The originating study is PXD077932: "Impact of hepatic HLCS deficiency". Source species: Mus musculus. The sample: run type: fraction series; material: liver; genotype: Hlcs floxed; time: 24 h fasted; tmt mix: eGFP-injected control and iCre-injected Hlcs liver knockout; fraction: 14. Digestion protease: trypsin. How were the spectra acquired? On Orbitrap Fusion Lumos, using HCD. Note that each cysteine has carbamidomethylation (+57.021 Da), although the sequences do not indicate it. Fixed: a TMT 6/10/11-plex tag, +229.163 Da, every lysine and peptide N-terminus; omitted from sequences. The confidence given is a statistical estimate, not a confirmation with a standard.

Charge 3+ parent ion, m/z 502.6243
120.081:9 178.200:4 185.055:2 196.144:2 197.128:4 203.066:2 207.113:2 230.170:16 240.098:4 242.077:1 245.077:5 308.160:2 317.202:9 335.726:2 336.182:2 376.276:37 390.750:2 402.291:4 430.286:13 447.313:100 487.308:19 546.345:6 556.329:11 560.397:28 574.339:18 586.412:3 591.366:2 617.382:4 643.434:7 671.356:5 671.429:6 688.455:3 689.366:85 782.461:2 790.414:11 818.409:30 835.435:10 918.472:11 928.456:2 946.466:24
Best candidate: SLGSDEQIAK
P(correct): 0.99
Formula: C59[13C]8H114N14[15N]2O22
Mass error: +0.5 ppm
Bonds covered: 9 of 9
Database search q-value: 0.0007
Taxon: Mus musculus
Assigned peaks: 376.28: y1 | 447.31: y2 | 560.40: y3 | 688.46: y4 | 317.20: b1 | 430.29: b2 | 487.31: b3 | 574.34: b4 | 689.37: b5 | 818.41: b6 | 946.47: b7 | 671.43: y4-NH3 | 556.33: b4-H2O | 671.36: b5-H2O | 928.46: b7-H2O | 402.29: a2 | 546.35: a4 | 790.41: a6 | 918.47: a7 | 185.06: internal-SD-H2O | 203.07: internal-SD | 245.08: internal-DE | 230.17: intact tag